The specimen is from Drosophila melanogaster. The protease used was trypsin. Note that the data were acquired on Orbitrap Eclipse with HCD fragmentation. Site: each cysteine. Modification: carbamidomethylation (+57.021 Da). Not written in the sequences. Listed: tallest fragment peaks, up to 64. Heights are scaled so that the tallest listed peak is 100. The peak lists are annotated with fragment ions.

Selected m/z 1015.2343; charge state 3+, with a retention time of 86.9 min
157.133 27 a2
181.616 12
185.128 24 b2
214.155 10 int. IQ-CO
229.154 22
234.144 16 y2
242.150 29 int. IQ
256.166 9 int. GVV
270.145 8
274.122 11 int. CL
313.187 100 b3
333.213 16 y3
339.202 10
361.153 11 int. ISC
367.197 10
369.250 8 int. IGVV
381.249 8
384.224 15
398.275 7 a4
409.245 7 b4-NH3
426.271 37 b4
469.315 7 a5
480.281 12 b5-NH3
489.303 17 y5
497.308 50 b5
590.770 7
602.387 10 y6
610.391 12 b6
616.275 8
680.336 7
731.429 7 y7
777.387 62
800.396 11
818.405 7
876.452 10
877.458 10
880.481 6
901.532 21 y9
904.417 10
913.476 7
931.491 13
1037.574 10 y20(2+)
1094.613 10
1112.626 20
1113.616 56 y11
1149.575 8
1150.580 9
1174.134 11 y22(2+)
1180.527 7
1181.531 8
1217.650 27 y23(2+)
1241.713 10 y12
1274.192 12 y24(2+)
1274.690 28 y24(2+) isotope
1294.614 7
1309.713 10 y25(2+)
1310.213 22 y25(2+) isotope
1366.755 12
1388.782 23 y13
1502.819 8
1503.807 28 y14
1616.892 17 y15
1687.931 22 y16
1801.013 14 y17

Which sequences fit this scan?
AIQLAISCLSSVLAIDFKPN(+0.98)GIEIGVVSK
Confidence: 98%

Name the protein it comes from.
Proteasome subunit alpha type-6 (Prosalpha1, Q9XZJ4), residues 192 to 220.